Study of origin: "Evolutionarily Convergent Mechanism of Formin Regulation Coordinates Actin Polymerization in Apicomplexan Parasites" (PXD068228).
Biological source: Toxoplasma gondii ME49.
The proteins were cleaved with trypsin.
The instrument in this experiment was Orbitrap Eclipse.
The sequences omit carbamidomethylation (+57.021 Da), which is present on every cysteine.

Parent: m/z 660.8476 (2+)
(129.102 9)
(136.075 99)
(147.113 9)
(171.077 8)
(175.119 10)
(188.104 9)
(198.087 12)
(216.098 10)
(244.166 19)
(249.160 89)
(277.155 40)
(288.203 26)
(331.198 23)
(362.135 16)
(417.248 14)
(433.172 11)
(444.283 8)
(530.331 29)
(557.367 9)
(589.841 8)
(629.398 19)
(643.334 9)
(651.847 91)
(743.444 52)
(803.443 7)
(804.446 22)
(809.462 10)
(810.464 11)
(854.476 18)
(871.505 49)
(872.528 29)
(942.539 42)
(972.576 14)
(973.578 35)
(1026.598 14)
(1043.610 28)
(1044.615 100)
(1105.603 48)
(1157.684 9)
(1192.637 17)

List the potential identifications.
QSYAQNVLELR
Posterior probability: 99%

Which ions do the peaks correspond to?
136.08 = imm. Y | 175.12 = y1 | 188.10 = a2 | 198.09 = b2-H2O | 216.10 = b2 | 288.20 = y2 | 362.14 = b3-NH3 | 417.25 = y3 | 433.17 = b4-NH3 | 530.33 = y4 | 629.40 = y5 | 651.85 = parent-H2O++ | 743.44 = y6 | 854.48 = y7-NH3 | 871.51 = y7 | 942.54 = y8 | 1105.60 = y9 | 1192.64 = y10

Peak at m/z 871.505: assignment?
m/z 871.505 is identified as y7, representing the last 7 residues (QNVLELR), charge 1+.